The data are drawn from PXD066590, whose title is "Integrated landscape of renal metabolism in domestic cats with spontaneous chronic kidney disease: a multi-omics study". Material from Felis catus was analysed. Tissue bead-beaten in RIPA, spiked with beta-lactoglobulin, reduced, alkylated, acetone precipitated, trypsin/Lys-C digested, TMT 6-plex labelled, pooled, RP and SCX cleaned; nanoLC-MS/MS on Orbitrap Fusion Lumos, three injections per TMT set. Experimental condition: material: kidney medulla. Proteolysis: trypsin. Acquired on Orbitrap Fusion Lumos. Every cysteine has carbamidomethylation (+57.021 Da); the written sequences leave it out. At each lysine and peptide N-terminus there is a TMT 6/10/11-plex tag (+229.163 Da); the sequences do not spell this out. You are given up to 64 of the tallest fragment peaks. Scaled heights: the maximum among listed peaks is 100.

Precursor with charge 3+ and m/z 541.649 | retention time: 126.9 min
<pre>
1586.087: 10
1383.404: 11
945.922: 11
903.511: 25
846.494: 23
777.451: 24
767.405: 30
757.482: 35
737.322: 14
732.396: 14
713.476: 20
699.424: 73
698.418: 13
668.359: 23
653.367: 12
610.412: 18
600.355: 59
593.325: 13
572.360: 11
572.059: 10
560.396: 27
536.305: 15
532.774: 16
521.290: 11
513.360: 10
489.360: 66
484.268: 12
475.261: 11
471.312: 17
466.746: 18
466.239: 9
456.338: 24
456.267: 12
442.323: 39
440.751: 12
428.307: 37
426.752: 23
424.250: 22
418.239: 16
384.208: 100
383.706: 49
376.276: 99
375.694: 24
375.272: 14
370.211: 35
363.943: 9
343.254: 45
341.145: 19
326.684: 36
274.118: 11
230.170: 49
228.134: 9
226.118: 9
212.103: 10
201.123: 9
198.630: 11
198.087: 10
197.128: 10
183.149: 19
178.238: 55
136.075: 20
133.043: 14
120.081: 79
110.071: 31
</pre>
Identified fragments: 376.276 y1 +K | 489.360 y2 +I | 560.396 y3 +A | 777.451 y5 +GC | 343.254 b1 +L | 471.312 b2 +Q | 600.355 b3 +E | 699.424 b4 +V | 846.494 b5 +F | 903.511 b6 +G | 572.360 a3 | 120.081 imm. F | 133.043 imm. C(cam) | 230.170 cleaved tag
Peptide call: LQEVFGCAIK
Match confidence: 0.99
Alternative assignments: none
PTMs: only the fixed ones; Calculated mass: 1621.9267 Da; Bond coverage: 9 of 9; Species: Felis catus; Precursor neutral mass: 1621.925 Da; Residues the ladder does not order: none